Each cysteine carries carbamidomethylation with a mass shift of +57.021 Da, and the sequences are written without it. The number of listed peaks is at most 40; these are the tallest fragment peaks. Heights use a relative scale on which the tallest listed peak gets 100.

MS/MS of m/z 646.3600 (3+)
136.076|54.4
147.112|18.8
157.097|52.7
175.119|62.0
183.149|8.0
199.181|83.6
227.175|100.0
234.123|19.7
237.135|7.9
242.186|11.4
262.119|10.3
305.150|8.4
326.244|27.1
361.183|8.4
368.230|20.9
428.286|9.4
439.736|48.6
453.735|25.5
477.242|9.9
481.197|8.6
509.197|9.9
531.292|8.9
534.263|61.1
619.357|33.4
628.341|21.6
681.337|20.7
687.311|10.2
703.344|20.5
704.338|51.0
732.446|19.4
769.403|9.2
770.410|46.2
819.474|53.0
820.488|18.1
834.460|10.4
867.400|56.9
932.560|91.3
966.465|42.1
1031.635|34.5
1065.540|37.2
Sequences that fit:
- [Carbamyl]-IIKPCNHVLSLSFPIR (prob. 90%)
PTMs: carbamylation on the N-terminus
Elemental formula: C88H145N25O22S
Monoisotopic mass: 1936.0717 Da
Error: -7.0 ppm
Share of listed intensity explained: 38%
Bond coverage: 10 of 15
Observed mass: 1936.058 Da
Order taken from the database: P4-N6, S12-I15
Ions assigned:
157.10  b1+
175.12  y1+
242.19  a2+
368.23  y3-NH3+
453.74  b7++
509.20  internal PCNH
619.36  y5+
732.45  y6+
769.40  b6+
770.41  y13++
819.47  y7+
834.46  y14++
932.56  y8+
1031.64  y9+

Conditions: The sample was obtained from Homo sapiens. Sample details: material: lung tissue; clinical group: lung squamous cell carcinoma tumor; method: label-free LC-MS/MS, Q Exactive, basic reversed-phase fractionation; fraction: bRPLC fraction 03. The enzyme used for digestion was trypsin. Fragmentation was done with HCD.